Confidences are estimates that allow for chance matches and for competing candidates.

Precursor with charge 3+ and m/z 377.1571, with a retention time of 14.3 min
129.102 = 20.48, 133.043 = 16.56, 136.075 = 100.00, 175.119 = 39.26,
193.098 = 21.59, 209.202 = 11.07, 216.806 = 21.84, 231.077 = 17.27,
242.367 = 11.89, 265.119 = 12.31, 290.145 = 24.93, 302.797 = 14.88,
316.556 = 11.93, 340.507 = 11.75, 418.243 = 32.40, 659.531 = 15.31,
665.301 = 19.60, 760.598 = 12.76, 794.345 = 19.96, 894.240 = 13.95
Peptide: DGYESC[Carbamidomethyl]KDR - very strong, 99%
Modified residues: carbamidomethylation on C6; Elemental formula: C44H68N14O19S; Monoisotopic mass: 1128.4506 Da; Error: -1.0 ppm; Bonds covered: 5 of 8; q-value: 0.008; Source protein: Ice nucleation protein (PROFUN_00189, A0A2P6P0Y4); Measured neutral mass: 1128.449 Da
Labelled peaks:
175.12	y1
290.15	y2
418.24	y3
665.30	y5
794.35	y6
133.04	Imm-C(cam)
136.08	Imm-Y

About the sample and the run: Species listed for the study: Lodderomyces parapsilosis and Planoprotostelium fungivorum. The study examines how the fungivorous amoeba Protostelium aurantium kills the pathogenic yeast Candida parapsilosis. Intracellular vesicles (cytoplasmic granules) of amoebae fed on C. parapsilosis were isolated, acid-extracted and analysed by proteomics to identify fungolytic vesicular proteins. Sample conditions: material: amoeba trophozoite cytoplasmic granules; medium: 2 mM phosphate buffer with Candida parapsilosis as food; extract: 2% acetic acid extract of membrane pellet, 10 kDa concentrated. The digest was prepared with trypsin. Mass spectrometer used: Q Exactive HF.